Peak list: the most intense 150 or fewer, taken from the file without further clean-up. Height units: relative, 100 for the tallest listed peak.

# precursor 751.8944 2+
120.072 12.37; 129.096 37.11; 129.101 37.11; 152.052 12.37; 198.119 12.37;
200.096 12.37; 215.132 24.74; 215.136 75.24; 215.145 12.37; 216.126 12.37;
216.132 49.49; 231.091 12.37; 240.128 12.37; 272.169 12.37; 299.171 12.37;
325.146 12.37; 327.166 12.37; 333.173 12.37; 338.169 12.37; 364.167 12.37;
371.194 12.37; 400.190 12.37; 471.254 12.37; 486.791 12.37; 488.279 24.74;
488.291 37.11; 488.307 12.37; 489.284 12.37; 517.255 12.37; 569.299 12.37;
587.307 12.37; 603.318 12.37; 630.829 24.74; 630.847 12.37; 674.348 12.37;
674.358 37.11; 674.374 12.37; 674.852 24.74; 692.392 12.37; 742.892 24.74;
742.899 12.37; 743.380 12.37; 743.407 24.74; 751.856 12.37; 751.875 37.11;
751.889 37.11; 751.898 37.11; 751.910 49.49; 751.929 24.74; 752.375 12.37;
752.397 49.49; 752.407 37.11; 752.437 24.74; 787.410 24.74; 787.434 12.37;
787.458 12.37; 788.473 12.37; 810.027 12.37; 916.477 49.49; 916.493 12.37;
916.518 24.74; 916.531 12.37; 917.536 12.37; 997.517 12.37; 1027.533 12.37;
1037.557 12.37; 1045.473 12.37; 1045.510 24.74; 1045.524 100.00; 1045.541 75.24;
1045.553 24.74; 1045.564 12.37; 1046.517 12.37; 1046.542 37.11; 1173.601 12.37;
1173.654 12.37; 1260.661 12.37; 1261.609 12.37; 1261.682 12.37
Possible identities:
  EISKEEIADALER | high
Formula: C63H107N17O25
Matched intensity: 23%
Cleavages seen: 8 of 12
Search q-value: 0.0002
From protein: AAA+ ATPase domain-containing protein (CHLRE_12g485800v5, A8IL08)
Position in protein: 487-499
Observed mass: 1501.774 Da
Order taken from the database: E1-I2, A10-R13
Annotation: 215.136 = a_2, 371.194 = int(IADA), 471.254 = y_4-NH3, 488.279 = y_4, 489.284 = y_4 isotope, 569.299 = b_5-H2O, 587.307 = b_5, 603.318 = y_5, 630.829 = y_11++, 674.348 = y_6, 742.892 = parent-H2O++, 743.380 = parent-NH3++, 751.889 = parent++, 787.434 = y_7, 916.477 = y_8, 1045.510 = y_9, 1173.601 = y_10, 1260.661 = y_11

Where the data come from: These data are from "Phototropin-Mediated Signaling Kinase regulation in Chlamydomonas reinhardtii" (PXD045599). Sample from Chlamydomonas reinhardtii. The enzyme used for digestion was trypsin. Spectra from TripleTOF 5600.